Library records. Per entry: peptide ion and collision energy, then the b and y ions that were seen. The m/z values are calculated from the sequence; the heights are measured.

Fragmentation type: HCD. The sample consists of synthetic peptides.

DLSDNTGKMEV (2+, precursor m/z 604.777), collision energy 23
118.086: I = 254 [y1]
229.118: I = 763 [b2]
247.129: I = 102 [y2]
316.150: I = 153 [b3]
378.169: I = 68 [y3]
431.177: I = 119 [b4]
481.716: I = 153 [b9^2]
490.721: I = 153 [y9^2]
546.237: I = 254 [b10^2]
547.263: I = 68 [y10^2]
563.286: I = 220 [y5]
646.268: I = 85 [b6]
664.333: I = 136 [y6]
778.376: I = 186 [y7]
831.384: I = 153 [b8]
893.403: I = 305 [y8]
962.425: I = 441 [b9]
980.435: I = 1000 [y9]
1091.467: I = 441 [b10]

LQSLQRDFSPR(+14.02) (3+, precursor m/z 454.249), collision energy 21
242.150: I = 130 [b2]
396.212: I = 10 [y6^2]
460.241: I = 20 [y7^2]
516.783: I = 50 [y8^2]
560.299: I = 1000 [y9^2]
624.328: I = 220 [y10^2]

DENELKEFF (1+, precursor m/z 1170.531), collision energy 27
245.077: I = 50 [b2]
313.155: I = 20 [y2]
359.120: I = 150 [b3]
488.162: I = 820 [b4]
570.292: I = 490 [y4]
601.246: I = 450 [b5]
683.376: I = 170 [y5]
729.341: I = 90 [b6]
812.419: I = 30 [y6]
858.384: I = 1000 [b7]
926.462: I = 60 [y7]
1005.452: I = 510 [b8]
1055.504: I = 60 [y8]

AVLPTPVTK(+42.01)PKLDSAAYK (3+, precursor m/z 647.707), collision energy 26
171.113: I = 230 [b2]
284.197: I = 70 [b3]
310.176: I = 20 [y2]
539.282: I = 20 [y5]
632.351: I = 20 [y11^2]
681.885: I = 10 [y12^2]
730.411: I = 660 [y13^2]
780.935: I = 120 [y14^2]
829.462: I = 1000 [y15^2]
886.004: I = 170 [y16^2]
992.541: I = 40 [y9]
1263.694: I = 10 [y11]
1459.816: I = 10 [y13]

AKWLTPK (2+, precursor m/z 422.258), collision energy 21
147.113: I = 20 [y1]
200.139: I = 310 [b2]
244.166: I = 160 [y2]
345.213: I = 100 [y3]
386.219: I = 60 [b3]
386.739: I = 160 [y6^2]
458.297: I = 110 [y4]
499.303: I = 50 [b4]
600.350: I = 60 [b5]
644.377: I = 1000 [y5]
697.403: I = 10 [b6]

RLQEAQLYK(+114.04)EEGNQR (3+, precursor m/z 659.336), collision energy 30
175.119: I = 70 [y1]
264.150: I = 20 [b4^2]
270.192: I = 20 [b2]
299.669: I = 110 [b5^2]
303.178: I = 50 [y2]
363.698: I = 110 [b6^2]
398.251: I = 60 [b3]
417.220: I = 60 [y3]
420.240: I = 70 [b7^2]
474.242: I = 370 [y4]
487.736: I = 280 [y7^2]
501.772: I = 10 [b8^2]
527.294: I = 170 [b4]
569.268: I = 250 [y8^2]
598.331: I = 240 [b5]
603.284: I = 540 [y5]
622.841: I = 70 [b9^2]
625.810: I = 70 [y9^2]
687.362: I = 30 [b10^2]
725.358: I = 10 [y11^2]
726.389: I = 740 [b6]
732.327: I = 1000 [y6]
751.884: I = 20 [b11^2]
839.473: I = 620 [b7]
901.445: I = 20 [b14^2]
974.465: I = 470 [y7]
1002.537: I = 420 [b8]
1137.528: I = 240 [y8]
1244.675: I = 10 [b9]
1250.612: I = 60 [y9]

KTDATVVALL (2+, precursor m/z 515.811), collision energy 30
132.102: I = 260 [y1]
245.186: I = 290 [y2]
308.669: I = 10 [b6^2]
316.223: I = 30 [y3]
358.203: I = 240 [b7^2]
393.721: I = 210 [b8^2]
415.292: I = 10 [y4]
416.214: I = 10 [b4]
517.262: I = 30 [b5]
616.330: I = 270 [b6]
715.398: I = 420 [b7]
786.436: I = 1000 [b8]
899.520: I = 270 [b9]

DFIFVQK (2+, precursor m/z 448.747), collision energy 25
147.113: I = 70 [y1]
261.158: I = 70 [y4^2]
263.103: I = 520 [b2]
275.171: I = 140 [y2]
317.700: I = 50 [y5^2]
374.240: I = 160 [y3]
376.187: I = 90 [b3]
391.234: I = 20 [y6^2]
521.308: I = 750 [y4]
523.255: I = 30 [b4]
622.324: I = 10 [b5]
634.392: I = 1000 [y5]

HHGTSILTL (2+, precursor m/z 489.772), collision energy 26
132.102: I = 310 [y1]
233.150: I = 750 [y2]
275.125: I = 160 [b2]
317.159: I = 50 [b6^2]
346.234: I = 50 [y3]
373.701: I = 270 [b7^2]
424.225: I = 370 [b8^2]
520.226: I = 60 [b5]
633.310: I = 640 [b6]
746.394: I = 1000 [b7]
847.442: I = 220 [b8]

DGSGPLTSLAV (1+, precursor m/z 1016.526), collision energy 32
173.056: I = 16 [b2]
189.123: I = 95 [y2]
260.088: I = 95 [b3]
302.207: I = 63 [y3]
317.109: I = 222 [b4]
389.239: I = 32 [y4]
414.162: I = 302 [b5]
490.287: I = 95 [y5]
527.246: I = 778 [b6]
628.294: I = 1000 [b7]
700.424: I = 270 [y7]
715.326: I = 476 [b8]
757.445: I = 63 [y8]
828.410: I = 317 [b9]
899.447: I = 222 [b10]

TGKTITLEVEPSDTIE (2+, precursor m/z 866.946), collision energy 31
148.060: I = 210 [y1]
159.076: I = 20 [b2]
261.145: I = 450 [y2]
287.171: I = 90 [b3]
362.192: I = 30 [y3]
388.219: I = 140 [b4]
422.742: I = 30 [b8^2]
501.303: I = 330 [b5]
536.798: I = 40 [b10^2]
602.351: I = 200 [b6]
661.304: I = 1000 [y6]
686.354: I = 60 [b13^2]
715.435: I = 330 [b7]
736.878: I = 100 [b14^2]
790.346: I = 150 [y7]
844.477: I = 290 [b8]
943.546: I = 430 [b9]
1072.589: I = 860 [b10]
1371.700: I = 60 [b13]
1472.748: I = 140 [b14]

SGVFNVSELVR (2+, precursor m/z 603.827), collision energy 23
145.061: I = 20 [b2]
175.119: I = 120 [y1]
244.129: I = 400 [b3]
274.187: I = 70 [y2]
387.271: I = 60 [y3]
391.198: I = 110 [b4]
482.267: I = 260 [y8^2]
505.241: I = 80 [b5]
516.314: I = 100 [y4]
531.801: I = 100 [y9^2]
560.311: I = 20 [y10^2]
603.346: I = 1000 [y5]
691.341: I = 20 [b7]
702.414: I = 280 [y6]
816.457: I = 430 [y7]
820.384: I = 10 [b8]
933.468: I = 20 [b9]
963.526: I = 480 [y8]
1032.536: I = 30 [b10]